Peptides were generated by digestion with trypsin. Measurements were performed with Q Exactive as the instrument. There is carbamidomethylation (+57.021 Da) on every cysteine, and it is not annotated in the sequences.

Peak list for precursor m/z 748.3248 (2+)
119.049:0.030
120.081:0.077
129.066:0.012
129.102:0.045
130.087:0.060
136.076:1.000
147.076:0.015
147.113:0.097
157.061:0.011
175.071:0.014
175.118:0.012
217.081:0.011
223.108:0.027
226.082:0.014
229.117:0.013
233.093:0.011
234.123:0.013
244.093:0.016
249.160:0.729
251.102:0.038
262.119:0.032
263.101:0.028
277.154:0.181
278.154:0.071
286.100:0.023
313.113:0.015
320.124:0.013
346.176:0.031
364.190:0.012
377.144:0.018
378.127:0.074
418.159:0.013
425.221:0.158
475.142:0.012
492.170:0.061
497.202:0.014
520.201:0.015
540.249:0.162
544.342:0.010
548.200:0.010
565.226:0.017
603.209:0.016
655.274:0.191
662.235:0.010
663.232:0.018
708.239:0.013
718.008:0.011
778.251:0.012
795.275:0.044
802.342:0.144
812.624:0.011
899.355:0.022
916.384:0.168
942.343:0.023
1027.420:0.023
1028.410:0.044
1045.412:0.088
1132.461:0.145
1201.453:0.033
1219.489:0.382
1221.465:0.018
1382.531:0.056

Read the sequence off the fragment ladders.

Neutral precursor mass: 1494.635 Da, from m/z 748.3248 at charge 2+.

y ions read from the C-terminal end; the starting point is water plus a proton (19.018):
y1 147.113: +128.095 = K
y2 278.154: +131.041 = M
y3 425.221: +147.067 = F
y4 540.249: +115.028 = D
y5 655.274: +115.025 = D
y6 802.342: +147.068 = F
y7 916.384: +114.042 = N
y9 1132.461: +216.077 = a mass that would fit D + T, or E + S
y10 1219.489: +87.028 = S
Beyond the last y ion, up to the whole peptide (MH+): 276.15 = a mass that would fit L/I + Y

Stepping through the b ions from the N-terminus, beginning from a proton (1.007):
b2 277.154: +276.147 = a mass that would fit L/I + Y
b3 364.190: +87.036 = S

Putting the steps together: [gap 276.147]S[gap 216.077]NFDDFMK. This is not a full sequence.

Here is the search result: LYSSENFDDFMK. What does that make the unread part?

The gap of 276.147 is LY, calculated 276.147.
The gap of 216.077 is SE, calculated 216.075.
Peptide mass: 1494.634 Da (calculated).

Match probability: 99%
What each peak is: 120.081 is imm(F); 129.102 is y1-H2O+; 130.087 is y1-NH3+; 136.076 is imm(Y); 147.076 is internal-SS-CO; 147.113 is y1+; 157.061 is internal-SS-H2O; 175.071 is internal-SS; 217.081 is internal-SE; 223.108 is internal-YS-CO; 226.082 is internal-EN-H2O; 233.093 is internal-YS-H2O; 234.123 is internal-NF-CO; 244.093 is internal-EN; 249.160 is a2+; 251.102 is internal-YS; 262.119 is internal-NF; 263.101 is internal-FD; 277.154 is b2+; 278.154 is y2+; 346.176 is b3-H2O+; 364.190 is b3+; 377.144 is internal-NFD; 378.127 is internal-FDD; 418.159 is internal-SSEN; 425.221 is y3+; 492.170 is internal-NFDD; 540.249 is y4+; 655.274 is y5+; 802.342 is y6+; 899.355 is y7-NH3+; 916.384 is y7+; 1027.420 is y8-H2O+; 1028.410 is y8-NH3+; 1132.461 is y9+; 1201.453 is b10-NH3+; 1219.489 is y10+